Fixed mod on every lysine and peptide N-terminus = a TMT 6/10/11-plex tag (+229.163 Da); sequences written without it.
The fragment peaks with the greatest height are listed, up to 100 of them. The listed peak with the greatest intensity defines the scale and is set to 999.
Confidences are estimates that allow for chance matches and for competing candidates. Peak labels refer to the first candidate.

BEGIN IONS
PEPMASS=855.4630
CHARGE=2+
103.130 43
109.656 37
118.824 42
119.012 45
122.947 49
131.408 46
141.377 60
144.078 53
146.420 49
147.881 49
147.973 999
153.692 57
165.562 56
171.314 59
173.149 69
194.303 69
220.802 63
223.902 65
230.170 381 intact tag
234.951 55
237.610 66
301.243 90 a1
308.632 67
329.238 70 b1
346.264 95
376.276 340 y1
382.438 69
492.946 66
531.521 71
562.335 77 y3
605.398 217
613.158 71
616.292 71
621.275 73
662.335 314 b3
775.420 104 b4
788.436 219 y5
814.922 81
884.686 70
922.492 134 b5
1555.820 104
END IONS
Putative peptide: VW[+31.9898]DLFPEADK [0.90]
Modifications: dioxidation on W2; Theoretical neutral mass: 1708.9078 Da; Precursor mass error: +2.1 ppm

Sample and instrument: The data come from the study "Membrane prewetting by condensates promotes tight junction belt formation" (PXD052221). Taxon: Canis lupus familiaris. The protein sample was treated with trypsin for digestion. Analysis was carried out on Orbitrap Fusion Lumos.